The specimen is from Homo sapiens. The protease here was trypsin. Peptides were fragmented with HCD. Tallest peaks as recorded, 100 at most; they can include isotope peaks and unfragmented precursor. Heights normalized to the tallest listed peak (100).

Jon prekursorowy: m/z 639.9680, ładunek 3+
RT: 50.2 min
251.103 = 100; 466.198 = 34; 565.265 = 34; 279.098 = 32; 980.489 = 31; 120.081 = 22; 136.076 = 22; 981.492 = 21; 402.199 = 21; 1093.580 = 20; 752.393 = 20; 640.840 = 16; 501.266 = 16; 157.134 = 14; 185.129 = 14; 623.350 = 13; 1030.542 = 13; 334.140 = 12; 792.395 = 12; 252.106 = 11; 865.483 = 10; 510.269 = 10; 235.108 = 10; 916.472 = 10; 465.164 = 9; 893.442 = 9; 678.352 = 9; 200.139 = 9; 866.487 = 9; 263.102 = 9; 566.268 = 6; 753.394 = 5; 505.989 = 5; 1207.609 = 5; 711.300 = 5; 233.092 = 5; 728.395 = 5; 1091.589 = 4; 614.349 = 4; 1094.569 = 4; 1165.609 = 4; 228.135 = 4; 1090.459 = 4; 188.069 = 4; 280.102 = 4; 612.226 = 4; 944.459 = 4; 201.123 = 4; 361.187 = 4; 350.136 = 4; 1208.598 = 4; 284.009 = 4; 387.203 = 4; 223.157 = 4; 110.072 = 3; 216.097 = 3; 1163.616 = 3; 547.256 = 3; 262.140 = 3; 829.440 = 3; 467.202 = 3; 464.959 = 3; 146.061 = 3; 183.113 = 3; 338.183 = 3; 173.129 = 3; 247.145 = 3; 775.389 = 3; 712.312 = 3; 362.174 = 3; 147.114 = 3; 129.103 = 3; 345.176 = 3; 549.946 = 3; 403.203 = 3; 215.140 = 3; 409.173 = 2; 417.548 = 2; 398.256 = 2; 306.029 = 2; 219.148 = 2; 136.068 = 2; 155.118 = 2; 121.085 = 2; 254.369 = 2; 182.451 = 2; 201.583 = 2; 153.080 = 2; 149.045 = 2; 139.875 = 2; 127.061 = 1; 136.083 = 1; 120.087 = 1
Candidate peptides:
1. DYADFVNLSTNLVGM[+15.9949]DK	very high
Mods: oxidation on M15
Explained intensity: 61%
Bond coverage: 13 of 16
Organism: Homo sapiens
Observed mass: 1916.882 Da
Stretches of unproven order: D1-Y2, N7-S9
Fragment ions:
a2 251.10
y4 466.20
y5 565.27
b2 279.10
Imm-F 120.08
Imm-Y 136.08
y4-CH4SO 402.20
y5-CH4SO 501.27
ADF internal 334.14
y7 792.40
a2 iso1 252.11
YA internal 235.11
y9-CH4SO 916.47
b4 465.16
y8 893.44
y6 678.35
NL-CO internal 200.14
DF internal 263.10
y5 iso1 566.27
y11 1207.61
b6 711.30
y7-CH4SO 728.40
y6-CH4SO 614.35
NL internal 228.14
b2 iso1 280.10
b5 612.23
LS internal 201.12
FVN internal 361.19
b3 350.14
TN internal 216.10
y5-H2O 547.26
y2 262.14
y8-CH4SO 829.44
y4 iso1 467.20
LS-H2O internal 183.11
LS-CO internal 173.13
FV internal 247.15
DFV internal 362.17
y1 147.11
y1-H2O 129.10
y3-CH4SO 345.18
y4-CH4SO iso1 403.20
y3 409.17
FV-CO internal 219.15
Imm-F iso1 121.09